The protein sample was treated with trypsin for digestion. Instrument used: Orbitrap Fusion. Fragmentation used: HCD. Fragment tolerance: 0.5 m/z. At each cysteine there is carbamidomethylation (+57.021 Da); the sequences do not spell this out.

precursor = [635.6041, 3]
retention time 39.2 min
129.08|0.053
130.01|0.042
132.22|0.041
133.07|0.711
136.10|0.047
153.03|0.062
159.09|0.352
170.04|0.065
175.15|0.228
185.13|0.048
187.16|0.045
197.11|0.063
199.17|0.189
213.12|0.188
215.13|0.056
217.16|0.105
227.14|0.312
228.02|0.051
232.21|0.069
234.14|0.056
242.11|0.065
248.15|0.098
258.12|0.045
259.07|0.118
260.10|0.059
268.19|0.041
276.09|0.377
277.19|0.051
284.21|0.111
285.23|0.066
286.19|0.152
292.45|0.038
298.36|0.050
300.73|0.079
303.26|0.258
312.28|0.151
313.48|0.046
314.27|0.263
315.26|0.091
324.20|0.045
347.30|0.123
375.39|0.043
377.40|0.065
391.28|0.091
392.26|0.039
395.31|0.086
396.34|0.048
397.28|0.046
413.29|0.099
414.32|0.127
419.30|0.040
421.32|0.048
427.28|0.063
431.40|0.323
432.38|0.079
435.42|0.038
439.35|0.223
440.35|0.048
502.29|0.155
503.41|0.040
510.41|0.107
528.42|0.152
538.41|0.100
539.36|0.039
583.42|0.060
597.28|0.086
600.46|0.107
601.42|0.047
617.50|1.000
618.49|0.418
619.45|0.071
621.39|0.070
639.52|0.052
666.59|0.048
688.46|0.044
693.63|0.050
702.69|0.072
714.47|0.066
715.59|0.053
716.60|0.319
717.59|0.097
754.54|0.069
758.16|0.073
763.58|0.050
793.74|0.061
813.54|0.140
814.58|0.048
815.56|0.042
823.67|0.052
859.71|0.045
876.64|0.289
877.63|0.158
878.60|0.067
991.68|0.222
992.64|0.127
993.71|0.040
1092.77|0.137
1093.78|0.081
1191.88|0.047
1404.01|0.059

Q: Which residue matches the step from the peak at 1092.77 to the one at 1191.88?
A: The gap comes to 99.11. The residue that fits is valine (V), residue mass 99.07.

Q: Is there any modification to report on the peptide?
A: No, none.

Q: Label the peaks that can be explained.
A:
  175.15 y1 +R
  303.26 y2 +Q
  431.40 y3 +Q
  617.50 y4 +W
  716.60 y5 +V
  876.64 y6 +C
  991.68 y7 +D
  1092.77 y8 +T
  1191.88 y9 +V
  1404.01 y11 +PD
  702.69 y11^2
  276.09 b2 +DC
  502.29 b4 +PE
  714.47 b6 +PD
  813.54 b7 +V
  286.19 y2-17
  413.29 y3-18
  414.32 y3-17
  600.46 y4-17
  248.15 a2
  159.09 imm W
  432.38 y3 M+1
  503.41 b4 M+1
  601.42 y4-17 M+1
  618.49 y4 M+1
  717.59 y5 M+1
  814.58 b7 M+1
  877.63 y6 M+1
  992.64 y7 M+1
  1093.78 y8 M+1

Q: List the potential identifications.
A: DCPEPDVTDCVWQQR (99%)

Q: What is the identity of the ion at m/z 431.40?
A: Peak at m/z 431.40, assigned y3: the last 3 residues (QQR), charge 1+.